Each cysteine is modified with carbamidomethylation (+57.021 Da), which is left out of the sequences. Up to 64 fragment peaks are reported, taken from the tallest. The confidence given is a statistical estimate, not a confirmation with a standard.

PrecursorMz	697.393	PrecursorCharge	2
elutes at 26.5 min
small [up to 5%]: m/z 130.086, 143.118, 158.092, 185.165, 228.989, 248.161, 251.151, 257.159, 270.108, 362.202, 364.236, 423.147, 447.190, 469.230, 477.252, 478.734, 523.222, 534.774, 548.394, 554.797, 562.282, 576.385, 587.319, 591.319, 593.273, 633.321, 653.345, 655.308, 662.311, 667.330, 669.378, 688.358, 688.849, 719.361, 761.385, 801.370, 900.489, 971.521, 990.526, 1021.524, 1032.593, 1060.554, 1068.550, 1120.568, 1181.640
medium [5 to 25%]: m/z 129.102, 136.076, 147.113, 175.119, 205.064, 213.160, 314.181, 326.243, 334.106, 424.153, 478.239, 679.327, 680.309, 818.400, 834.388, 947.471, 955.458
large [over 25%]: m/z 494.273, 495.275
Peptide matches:
1) VLLLHGGAAAENTK, 99%
Modified residues: none
Explained intensity: 30%
Backbone bonds with an ion: 10 of 13
Neutral mass: 1392.771 Da
Annotated peaks: 147.113 y1 +K, 248.161 y2 +T, 362.202 y3 +N, 562.282 y5 +AE, 633.321 y6 +A, 761.385 y8 +GA, 818.400 y9 +G, 955.458 y10 +H, 478.239 y10(2+), 1068.550 y11 +L, 534.774 y11(2+), 1181.640 y12 +L, 591.319 y12(2+), 213.160 b2 +VL, 326.243 b3 +L, 576.385 b5 +LH, 1032.593 b11, 129.102 y1-18, 130.086 y1-17, 801.370 y9-17, 469.230 y10-18(2+), 185.165 a2, 548.394 a5, 364.236 LLH internal

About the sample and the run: Experimental condition: organism: Metallosphaera javensis; material: whole cells; treatment: none (host monoculture). The peptides come from proteins digested with trypsin. Fragmentation was carried out by HCD, with Orbitrap Exploris 480 as the instrument.